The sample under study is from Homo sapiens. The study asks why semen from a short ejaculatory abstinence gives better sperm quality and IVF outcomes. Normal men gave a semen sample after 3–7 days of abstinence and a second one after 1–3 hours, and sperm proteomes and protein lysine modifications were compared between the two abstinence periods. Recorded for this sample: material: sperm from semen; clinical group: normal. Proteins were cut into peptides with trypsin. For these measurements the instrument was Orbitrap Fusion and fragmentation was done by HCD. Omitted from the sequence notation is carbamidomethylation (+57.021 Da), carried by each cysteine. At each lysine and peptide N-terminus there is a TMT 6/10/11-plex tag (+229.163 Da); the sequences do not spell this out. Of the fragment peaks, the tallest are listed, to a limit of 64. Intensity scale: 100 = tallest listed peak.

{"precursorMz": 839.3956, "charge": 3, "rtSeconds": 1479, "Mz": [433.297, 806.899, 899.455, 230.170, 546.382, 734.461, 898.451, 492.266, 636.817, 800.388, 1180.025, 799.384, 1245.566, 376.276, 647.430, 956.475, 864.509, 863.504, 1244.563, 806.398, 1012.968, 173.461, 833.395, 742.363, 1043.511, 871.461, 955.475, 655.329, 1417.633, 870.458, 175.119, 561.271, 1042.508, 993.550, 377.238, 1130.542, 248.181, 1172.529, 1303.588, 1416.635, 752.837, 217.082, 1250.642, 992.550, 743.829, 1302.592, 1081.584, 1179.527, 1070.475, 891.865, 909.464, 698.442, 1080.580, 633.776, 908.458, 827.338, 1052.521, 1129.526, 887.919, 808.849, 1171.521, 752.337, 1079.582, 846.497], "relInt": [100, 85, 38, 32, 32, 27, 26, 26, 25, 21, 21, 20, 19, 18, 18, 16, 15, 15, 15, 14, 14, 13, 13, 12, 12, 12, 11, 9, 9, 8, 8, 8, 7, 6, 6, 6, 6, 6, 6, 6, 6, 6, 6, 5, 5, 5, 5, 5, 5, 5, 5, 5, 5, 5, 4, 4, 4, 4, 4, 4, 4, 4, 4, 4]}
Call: no peptide assigned